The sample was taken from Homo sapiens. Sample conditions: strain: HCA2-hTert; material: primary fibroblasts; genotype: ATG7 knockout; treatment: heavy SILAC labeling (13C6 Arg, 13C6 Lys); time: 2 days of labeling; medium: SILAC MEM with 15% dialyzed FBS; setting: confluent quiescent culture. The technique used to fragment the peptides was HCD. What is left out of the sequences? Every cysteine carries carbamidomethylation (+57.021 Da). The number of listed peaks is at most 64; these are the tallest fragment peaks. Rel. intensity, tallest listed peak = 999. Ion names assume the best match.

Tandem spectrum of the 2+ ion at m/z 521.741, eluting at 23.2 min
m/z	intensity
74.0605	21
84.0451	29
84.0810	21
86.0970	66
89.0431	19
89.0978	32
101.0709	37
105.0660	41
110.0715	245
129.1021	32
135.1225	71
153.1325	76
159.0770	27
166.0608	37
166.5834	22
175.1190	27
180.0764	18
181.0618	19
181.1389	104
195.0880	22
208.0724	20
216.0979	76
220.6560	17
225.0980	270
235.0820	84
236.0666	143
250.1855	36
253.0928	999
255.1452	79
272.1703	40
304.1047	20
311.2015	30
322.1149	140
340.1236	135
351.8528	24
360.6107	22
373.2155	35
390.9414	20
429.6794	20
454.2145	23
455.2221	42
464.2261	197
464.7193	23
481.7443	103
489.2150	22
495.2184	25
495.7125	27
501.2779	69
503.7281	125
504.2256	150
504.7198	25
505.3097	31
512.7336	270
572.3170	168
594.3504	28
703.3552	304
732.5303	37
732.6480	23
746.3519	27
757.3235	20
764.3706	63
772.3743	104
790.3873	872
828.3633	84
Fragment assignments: 74.0605 imm T; 84.0451 imm Q-17; 101.0709 imm Q; 110.0715 imm H; 175.1190 y1; 225.0980 a2; 235.0820 b2-18; 253.0928 b2; 255.1452 y2-17; 272.1703 y2; 322.1149 b3-18; 340.1236 b3; 373.2155 y3; 455.2221 y8-18(2+); 464.2261 y8(2+); 501.2779 y4; 512.7336 precursor-18(2+); 572.3170 y5; 703.3552 y6; 772.3743 y7-18; 790.3873 y7
Assignment: DHSMAQTPR [99%]
Formula: C41H67N15O15S
Matched intensity: 69%
Cleavages seen: 8 of 8
From protein: Signal recognition particle receptor subunit alpha (SRPRA, P08240)
Taxon: Homo sapiens
Observed mass: 1041.467 Da